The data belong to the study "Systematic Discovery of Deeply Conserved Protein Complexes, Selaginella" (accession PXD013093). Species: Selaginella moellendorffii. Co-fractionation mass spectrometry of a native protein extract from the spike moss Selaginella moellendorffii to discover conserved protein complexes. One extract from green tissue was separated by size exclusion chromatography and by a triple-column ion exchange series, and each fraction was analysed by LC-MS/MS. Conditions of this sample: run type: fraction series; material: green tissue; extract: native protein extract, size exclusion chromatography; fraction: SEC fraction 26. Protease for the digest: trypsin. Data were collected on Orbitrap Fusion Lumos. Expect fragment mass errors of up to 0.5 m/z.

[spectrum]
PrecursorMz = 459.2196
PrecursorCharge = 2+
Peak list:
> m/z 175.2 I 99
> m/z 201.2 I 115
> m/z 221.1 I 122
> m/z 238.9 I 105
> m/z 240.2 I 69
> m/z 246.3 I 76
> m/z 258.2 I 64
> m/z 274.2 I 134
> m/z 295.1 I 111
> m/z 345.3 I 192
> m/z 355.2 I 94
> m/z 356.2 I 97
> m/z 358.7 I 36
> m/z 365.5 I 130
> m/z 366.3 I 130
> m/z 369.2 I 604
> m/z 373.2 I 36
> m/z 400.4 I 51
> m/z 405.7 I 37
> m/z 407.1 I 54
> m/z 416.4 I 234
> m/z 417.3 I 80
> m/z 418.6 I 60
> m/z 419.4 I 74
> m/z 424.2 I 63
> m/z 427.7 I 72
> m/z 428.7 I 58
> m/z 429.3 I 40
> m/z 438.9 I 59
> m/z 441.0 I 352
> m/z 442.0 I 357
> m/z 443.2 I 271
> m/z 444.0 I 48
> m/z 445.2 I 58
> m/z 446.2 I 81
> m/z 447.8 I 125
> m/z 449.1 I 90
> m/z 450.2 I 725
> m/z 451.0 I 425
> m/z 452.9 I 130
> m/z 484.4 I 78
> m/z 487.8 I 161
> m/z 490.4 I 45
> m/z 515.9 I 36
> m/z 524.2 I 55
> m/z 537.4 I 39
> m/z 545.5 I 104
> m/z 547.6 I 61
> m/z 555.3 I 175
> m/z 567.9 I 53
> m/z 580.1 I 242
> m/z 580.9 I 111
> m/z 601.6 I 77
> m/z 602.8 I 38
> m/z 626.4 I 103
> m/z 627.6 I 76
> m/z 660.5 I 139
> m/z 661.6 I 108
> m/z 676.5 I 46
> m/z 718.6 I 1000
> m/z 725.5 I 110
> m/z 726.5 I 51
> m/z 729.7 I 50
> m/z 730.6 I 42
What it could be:
1. EQDEAAVR [0.99]
Modifications: none
Calculated mass: 916.4250 Da
Error: -0.4 ppm
Intensity explained: 28%
Bonds covered: 6 of 7
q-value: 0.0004
Precursor neutral mass: 916.425 Da
Fragment annotation:
  175.2 y1
  240.2 b2-H2O
  258.2 b2
  274.2 y2
  345.3 y3
  355.2 b3-H2O
  356.2 b3-NH3
  373.2 b3
  416.4 y4
  417.3 y4+i
  450.2 p-H2O(2+)
  545.5 y5
  555.3 b5-H2O
  626.4 b6-H2O
  660.5 y6
  725.5 b7-H2O